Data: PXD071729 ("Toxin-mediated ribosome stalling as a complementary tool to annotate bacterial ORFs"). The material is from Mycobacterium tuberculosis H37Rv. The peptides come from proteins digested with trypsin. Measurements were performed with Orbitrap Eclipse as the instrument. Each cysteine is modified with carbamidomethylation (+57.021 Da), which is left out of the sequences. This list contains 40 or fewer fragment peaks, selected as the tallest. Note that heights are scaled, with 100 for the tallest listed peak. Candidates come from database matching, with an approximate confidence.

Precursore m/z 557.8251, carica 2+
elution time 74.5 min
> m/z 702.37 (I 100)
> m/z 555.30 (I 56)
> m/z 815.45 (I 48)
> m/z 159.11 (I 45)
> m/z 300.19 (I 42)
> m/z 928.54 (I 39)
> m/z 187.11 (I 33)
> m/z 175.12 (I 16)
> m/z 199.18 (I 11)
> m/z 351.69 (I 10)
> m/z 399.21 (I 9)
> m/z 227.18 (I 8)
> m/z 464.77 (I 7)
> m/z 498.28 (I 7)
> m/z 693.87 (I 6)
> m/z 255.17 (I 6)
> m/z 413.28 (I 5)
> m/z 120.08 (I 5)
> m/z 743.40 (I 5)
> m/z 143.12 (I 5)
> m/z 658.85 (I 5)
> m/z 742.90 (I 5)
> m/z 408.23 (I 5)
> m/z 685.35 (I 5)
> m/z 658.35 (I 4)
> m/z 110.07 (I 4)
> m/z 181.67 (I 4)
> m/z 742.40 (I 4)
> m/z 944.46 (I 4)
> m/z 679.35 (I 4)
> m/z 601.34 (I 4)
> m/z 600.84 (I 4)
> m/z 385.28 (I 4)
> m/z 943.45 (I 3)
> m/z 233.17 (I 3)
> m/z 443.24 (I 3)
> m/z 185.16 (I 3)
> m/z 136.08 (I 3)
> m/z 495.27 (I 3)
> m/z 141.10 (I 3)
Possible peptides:
1) SVLLFGVSHR [very strong]
Molecular formula: C51H83N15O13 | Monoisotopic mass: 1113.6295 Da | Explained intensity: 85% | Bond coverage: 7 of 9 | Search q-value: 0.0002 | Source protein: Glutamyl-tRNA reductase (hemA, P9WMP7) | Location: 2-11
Peak assignments: 110.07 is Imm-H; 120.08 is Imm-F; 159.11 is a2; 175.12 is y1; 187.11 is b2; 199.18 is LL-CO internal; 227.18 is LL internal; 300.19 is b3; 351.69 is y6 2+; 385.28 is a4; 399.21 is y3; 408.23 is y7 2+; 413.28 is b4; 464.77 is y8 2+; 498.28 is y4; 555.30 is y5; 685.35 is y6-NH3; 702.37 is y6; 815.45 is y7; 928.54 is y8